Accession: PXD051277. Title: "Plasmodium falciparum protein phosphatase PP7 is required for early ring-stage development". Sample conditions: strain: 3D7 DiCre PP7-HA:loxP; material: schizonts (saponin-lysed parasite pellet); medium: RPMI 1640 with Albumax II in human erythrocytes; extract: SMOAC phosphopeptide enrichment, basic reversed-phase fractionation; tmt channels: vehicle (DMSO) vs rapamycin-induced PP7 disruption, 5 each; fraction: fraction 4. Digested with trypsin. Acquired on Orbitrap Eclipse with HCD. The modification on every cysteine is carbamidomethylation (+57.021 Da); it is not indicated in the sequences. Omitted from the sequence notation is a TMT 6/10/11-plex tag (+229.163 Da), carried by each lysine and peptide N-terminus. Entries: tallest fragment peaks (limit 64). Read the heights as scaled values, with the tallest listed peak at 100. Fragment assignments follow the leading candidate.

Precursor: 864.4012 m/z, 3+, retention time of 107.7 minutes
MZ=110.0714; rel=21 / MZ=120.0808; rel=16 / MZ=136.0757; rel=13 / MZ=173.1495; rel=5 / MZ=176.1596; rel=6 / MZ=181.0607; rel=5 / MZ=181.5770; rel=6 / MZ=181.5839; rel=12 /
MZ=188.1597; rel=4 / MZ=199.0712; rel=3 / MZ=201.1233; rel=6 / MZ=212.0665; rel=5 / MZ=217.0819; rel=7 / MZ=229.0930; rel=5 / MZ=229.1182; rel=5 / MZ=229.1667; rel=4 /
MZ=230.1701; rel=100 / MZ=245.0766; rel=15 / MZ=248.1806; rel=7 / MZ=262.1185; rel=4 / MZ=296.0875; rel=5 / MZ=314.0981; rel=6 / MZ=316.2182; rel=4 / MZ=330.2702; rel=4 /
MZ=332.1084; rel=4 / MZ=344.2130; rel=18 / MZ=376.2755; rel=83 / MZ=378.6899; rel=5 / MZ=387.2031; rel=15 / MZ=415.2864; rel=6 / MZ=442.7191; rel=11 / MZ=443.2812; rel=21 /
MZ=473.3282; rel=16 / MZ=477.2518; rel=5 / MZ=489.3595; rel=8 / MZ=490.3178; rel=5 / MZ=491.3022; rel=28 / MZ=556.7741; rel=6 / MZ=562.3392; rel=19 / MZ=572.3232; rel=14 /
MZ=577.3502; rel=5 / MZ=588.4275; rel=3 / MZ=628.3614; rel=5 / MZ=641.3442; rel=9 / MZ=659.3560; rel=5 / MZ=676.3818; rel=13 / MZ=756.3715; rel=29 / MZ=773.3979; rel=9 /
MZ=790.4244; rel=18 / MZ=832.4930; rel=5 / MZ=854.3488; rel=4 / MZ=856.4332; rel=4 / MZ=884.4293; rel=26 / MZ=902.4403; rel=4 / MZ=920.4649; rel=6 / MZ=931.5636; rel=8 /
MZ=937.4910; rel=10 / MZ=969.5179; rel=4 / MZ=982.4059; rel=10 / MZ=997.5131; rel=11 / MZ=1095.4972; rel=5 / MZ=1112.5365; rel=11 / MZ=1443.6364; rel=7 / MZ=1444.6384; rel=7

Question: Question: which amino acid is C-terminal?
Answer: K (lysine).

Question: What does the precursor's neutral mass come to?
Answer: 2590.182 Da; that is (m/z − 1.00728) times 3.

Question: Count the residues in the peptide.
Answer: Residues: 18.

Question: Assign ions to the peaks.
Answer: {"y1 +K": 376.28, "y2 +D": 491.30, "y3 +A": 562.34, "y4 +N": 676.38, "y5 +N": 790.42, "y6 +F": 937.49, "b1 +N": 344.21, "b2 +V": 443.28, "b3 +E": 572.32, "b5 +S[+79.9663]D": 854.35, "b6 +Q": 982.41, "b7 +L": 1095.50, "y4-17": 659.36, "y5-17": 773.40, "y5-17(2+)": 387.20, "y6-17": 920.46, "b4-98": 641.34, "b5-98": 756.37, "b6-98": 884.43, "b7-98": 997.51, "b8-98": 1112.54, "b11-98": 1443.64, "a1": 316.22, "a2": 415.29, "int ES-18": 199.07, "int VE-28": 201.12, "int ES": 217.08, "int NN": 229.09, "int VE": 229.12, "int DE": 245.08, "int FN": 262.12, "int DES-18": 314.10, "int DES": 332.11, "Imm-F": 120.08, "cleaved tag": 230.17, "b11-98 isotope": 1444.64}

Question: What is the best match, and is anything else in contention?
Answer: NVES[+79.9663]DQLDESDLFNNADK
Probability correct: 0.99
Alternative assignments: none found

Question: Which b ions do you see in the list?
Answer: b1, b2, b3, b5, b6 and b7.

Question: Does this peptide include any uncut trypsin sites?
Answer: There are none.

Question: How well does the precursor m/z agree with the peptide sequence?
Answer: The m/z calculates to 864.4020, so the error is -0.9 ppm.

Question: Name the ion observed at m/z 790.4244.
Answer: mz=790.4244; ion=y5; description=the last 5 residues (NNADK), charge 1+